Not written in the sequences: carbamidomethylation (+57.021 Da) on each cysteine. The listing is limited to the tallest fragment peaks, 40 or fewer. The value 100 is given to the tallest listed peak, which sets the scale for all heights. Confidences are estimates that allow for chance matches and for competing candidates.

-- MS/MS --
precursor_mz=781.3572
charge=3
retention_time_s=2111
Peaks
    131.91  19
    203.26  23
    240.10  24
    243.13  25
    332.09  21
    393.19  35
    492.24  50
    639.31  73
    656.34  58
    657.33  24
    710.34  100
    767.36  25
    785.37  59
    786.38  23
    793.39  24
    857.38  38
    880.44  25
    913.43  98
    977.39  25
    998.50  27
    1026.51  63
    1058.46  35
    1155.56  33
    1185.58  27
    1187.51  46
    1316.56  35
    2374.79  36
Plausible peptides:
- ERELQEQIEENSM(+15.99)AFSTER, almost certain, 99%
Molecular formula: C95H152N28O39S; Share of listed intensity explained: 72%; Bond coverage: 10 of 18; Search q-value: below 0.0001; Residues the ladder does not order: E1-Q5, N11-S12, S16-R19
Annotated peaks:
ion	m/z
int(EL)	243.13
b6²⁺	393.19
y4	492.24
y5	639.31
b5	656.34
y6	710.34
b6-H2O	767.36
b6	785.37
y7	857.38
b7	913.43
b8	1026.51
y9	1058.46
b9	1155.56
y10	1187.51
y11	1316.56

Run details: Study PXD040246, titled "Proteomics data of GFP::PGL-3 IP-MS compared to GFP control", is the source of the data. The sample derives from Caenorhabditis elegans. Sample conditions: material: embryos; treatment: heat stress (26 °C); extract: GFP-Trap immunoprecipitation. Digestion was done with trypsin. How were the spectra acquired? On Orbitrap Exploris 480, using HCD.